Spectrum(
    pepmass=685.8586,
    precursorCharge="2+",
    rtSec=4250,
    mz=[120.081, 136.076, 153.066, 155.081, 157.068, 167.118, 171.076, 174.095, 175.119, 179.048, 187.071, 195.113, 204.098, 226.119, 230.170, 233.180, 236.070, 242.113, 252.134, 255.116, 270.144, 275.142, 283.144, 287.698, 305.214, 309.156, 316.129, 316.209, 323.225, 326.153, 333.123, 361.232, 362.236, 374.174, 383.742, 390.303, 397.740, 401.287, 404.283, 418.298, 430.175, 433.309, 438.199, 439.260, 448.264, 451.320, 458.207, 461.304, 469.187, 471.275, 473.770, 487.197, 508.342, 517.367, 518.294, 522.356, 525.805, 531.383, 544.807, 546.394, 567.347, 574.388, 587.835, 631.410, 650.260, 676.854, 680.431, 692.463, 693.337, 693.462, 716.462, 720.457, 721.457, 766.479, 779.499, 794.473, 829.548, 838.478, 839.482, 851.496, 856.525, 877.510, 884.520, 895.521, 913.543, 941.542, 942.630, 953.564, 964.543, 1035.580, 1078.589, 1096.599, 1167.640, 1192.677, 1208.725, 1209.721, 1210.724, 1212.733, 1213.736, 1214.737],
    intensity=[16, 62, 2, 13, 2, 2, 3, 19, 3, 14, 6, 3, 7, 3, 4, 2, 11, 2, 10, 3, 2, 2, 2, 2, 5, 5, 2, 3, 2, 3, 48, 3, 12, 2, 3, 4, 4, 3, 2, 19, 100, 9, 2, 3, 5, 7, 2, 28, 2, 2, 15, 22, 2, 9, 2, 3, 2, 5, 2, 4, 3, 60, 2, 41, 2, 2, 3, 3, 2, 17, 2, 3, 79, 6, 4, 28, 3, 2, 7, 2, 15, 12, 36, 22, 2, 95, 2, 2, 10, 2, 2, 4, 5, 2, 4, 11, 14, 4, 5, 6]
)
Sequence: (tmtpro)-GVLFYGPPGC(cam), probability 0.99
Monoisotopic mass: 1369.7025 Da | Precursor mass error: +0.1 ppm | Protein match: Transitional endoplasmic reticulum ATPase (Vcp, Q01853) | Protein positions: 513-522 | Neutral mass: 1369.703 Da | Termini: one end was not made by the enzyme
Fragment ions: y4 (430.18), b6 (941.54), b4 (721.46), imm(Y) (136.08), b3 (574.39), y3 (333.12), b5 (884.52), b2 (461.30), y5 (487.20), a4 (693.46), imm(F) (120.08), a5 (856.53), y1 (179.05), int(GP) (155.08), b1 (362.24), y2 (236.07), int(GPP) (252.13), a2 (433.31), cleaved tag (305.21), int(GPPG) (309.16), a3 (546.39), int(PP) (195.11), y6 (650.26), p-H2O 2+ (676.85), a6 (913.54), b9 (1192.68), int(PP-CO) (167.12)

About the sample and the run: Material from Mus musculus was analysed. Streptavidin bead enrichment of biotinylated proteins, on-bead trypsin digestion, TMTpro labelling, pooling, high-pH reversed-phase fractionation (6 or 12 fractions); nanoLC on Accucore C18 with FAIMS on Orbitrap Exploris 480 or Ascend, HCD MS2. Conditions of this sample: extract: streptavidin-enriched biotinylated proteins; fraction: fraction 8. Proteolytic enzyme: trypsin. How were the ions fragmented? By HCD.